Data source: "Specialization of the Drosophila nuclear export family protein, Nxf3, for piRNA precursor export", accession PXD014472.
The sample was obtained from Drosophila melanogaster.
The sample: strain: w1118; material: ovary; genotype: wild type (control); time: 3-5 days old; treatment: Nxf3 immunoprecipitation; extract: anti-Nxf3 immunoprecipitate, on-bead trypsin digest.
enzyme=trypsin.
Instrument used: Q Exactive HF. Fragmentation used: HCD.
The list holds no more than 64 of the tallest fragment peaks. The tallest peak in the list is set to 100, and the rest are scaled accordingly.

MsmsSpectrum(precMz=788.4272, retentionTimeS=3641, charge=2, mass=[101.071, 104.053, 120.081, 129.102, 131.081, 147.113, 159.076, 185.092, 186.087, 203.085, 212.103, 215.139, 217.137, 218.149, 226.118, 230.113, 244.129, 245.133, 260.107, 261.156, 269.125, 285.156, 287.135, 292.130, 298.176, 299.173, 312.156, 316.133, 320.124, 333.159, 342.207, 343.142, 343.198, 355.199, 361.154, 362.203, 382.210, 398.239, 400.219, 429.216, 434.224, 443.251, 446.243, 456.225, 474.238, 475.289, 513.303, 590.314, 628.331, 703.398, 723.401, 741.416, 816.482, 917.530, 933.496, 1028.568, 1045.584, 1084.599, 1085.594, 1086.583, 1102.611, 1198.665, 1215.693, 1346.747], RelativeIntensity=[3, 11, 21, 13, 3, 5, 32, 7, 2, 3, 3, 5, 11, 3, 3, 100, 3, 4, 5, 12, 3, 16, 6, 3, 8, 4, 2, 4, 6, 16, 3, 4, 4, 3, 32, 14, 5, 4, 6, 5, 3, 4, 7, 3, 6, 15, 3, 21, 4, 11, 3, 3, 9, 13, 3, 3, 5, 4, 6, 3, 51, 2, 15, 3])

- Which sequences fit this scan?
  TGAMIGQTLIDLTNK
Reliability: 99%
Other possibilities: n/a

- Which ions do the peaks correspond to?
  {"y1": 147.113, "y2": 261.156, "y3": 362.203, "y4": 475.289, "y5": 590.314, "y6": 703.398, "y7": 816.482, "y8": 917.530, "y9": 1045.584, "y10": 1102.611, "y11": 1215.693, "b2": 159.076, "b3": 230.113, "b4": 361.154, "b5": 474.238, "y1-H2O": 129.102, "y2-NH3": 244.129, "y9-NH3": 1028.568, "y10-H2O": 1084.599, "y11-NH3": 1198.665, "b3-H2O": 212.103, "b4-H2O": 343.142, "b5-H2O": 456.225, "a2": 131.081, "a4": 333.159, "a5": 446.243, "internal-GQ": 186.087, "internal-AM": 203.085, "internal-TL": 215.139, "internal-MI-CO": 217.137, "internal-MI": 245.133, "internal-GAM": 260.107, "internal-GQT-H2O": 269.125, "internal-GQT": 287.135, "internal-IGQ": 299.173, "internal-QTL": 343.198, "internal-IGQT": 400.219, "internal-TLID": 443.251, "immonium Q": 101.071, "immonium M": 104.053}